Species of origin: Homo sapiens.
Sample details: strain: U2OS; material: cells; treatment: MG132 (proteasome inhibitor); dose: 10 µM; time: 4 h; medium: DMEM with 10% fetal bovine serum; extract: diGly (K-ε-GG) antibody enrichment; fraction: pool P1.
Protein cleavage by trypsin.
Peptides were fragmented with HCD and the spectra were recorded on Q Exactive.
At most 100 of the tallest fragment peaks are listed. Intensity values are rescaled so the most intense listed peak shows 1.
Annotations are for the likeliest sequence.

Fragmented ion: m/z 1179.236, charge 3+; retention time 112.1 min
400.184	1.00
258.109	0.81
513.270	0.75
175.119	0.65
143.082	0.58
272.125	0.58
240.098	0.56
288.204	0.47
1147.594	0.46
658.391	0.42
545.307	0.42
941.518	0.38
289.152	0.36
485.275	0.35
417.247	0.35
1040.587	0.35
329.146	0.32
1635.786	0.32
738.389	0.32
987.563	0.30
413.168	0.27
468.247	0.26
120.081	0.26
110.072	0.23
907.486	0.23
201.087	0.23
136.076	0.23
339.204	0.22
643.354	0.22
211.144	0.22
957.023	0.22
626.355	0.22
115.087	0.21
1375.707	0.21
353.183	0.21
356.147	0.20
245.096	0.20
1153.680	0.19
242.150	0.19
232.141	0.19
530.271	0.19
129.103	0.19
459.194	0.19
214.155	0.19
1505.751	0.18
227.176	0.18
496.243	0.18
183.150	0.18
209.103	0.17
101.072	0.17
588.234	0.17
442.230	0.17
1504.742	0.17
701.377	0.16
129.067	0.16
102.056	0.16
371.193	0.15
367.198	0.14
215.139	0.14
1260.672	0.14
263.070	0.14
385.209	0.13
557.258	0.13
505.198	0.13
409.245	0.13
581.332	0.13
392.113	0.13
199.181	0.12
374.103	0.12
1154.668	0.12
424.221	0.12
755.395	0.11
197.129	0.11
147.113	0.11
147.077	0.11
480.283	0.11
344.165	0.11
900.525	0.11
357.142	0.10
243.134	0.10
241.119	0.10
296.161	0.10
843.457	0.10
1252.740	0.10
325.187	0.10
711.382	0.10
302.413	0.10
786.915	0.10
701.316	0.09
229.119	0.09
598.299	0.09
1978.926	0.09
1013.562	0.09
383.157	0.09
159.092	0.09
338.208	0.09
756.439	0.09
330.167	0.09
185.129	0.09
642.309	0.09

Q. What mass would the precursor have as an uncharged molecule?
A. 3534.686 Da, obtained as 3 × (m/z − 1.00728).

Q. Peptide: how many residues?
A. 29 amino acid residues.

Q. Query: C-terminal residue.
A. Arginine, i.e. R.

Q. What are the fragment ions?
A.
- Imm-Q, 101.07
- Imm-E, 102.06
- a2, 115.09
- b2, 143.08
- y1, 175.12
- b3, 272.13
- y2, 288.20
- int(AEQ), 329.15
- int(TID), 330.17
- int(EQI-18), 353.18
- int(EQI), 371.19
- int(EDM(ox)-18), 374.10
- b4-17, 383.16
- int(EDM(ox)), 392.11
- b4, 400.18
- y3, 417.25
- int(AEQI), 442.23
- y7-18(2+), 485.28
- b5-17, 496.24
- int(LEDM(ox)), 505.20
- b5, 513.27
- y4, 545.31
- b6, 626.36
- y5, 658.39
- b7, 755.40
- y6, 900.53
- y7, 987.56
- y8, 1147.59
- y9, 1260.67
- y10, 1375.71
- y11, 1504.74
- y11 13C, 1505.75
- y12, 1635.79

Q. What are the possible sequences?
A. AAEQILEDM(ox)ITIDVENVMEDIC(cam)SK(gg)LQEIR (95%)

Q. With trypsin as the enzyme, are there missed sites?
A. No missed sites.

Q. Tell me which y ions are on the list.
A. y1, y2, y3, y4, y5, y6, y7, y8, y9, y10, y11 and y12.